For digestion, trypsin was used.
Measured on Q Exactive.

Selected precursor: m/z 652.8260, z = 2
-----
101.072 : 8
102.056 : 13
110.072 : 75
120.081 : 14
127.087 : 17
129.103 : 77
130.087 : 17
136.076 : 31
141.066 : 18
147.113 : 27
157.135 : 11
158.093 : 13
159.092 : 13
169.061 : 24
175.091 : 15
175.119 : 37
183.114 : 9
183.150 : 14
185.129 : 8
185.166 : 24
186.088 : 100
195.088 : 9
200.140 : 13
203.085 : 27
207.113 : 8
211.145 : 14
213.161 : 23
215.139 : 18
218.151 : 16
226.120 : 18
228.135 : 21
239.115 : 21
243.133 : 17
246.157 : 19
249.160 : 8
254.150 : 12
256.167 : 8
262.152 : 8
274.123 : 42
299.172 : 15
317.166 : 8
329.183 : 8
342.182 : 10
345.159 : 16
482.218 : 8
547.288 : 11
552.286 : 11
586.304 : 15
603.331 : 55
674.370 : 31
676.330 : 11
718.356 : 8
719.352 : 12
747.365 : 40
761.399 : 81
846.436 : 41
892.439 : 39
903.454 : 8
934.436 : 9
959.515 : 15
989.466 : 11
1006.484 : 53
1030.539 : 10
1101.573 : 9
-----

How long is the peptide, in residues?
12 amino acid residues.

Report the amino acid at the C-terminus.
R (arginine).

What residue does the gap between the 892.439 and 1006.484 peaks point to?
Between the peaks lies a gap of 114.045, matching asparagine (N), for which the residue mass is 114.043.

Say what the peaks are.
175.119 y1 +R, 262.152 y2 +S, 603.331 y5 +PIM, 674.370 y6 +A, 761.399 y7 +S, 892.439 y8 +M, 1006.484 y9 +N, 186.088 b2 +AN, 299.172 b3 +I, 586.304 y5-NH3, 989.466 y9-NH3, 169.061 b2-NH3, 158.093 a2

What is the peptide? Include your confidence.
ANINMSAPIMSR
Estimated probability: 0.99
Other candidates: none close

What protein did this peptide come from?
DNA replication licensing factor MCM6 (NCU05194, Q7S9D8), residues 650 to 661.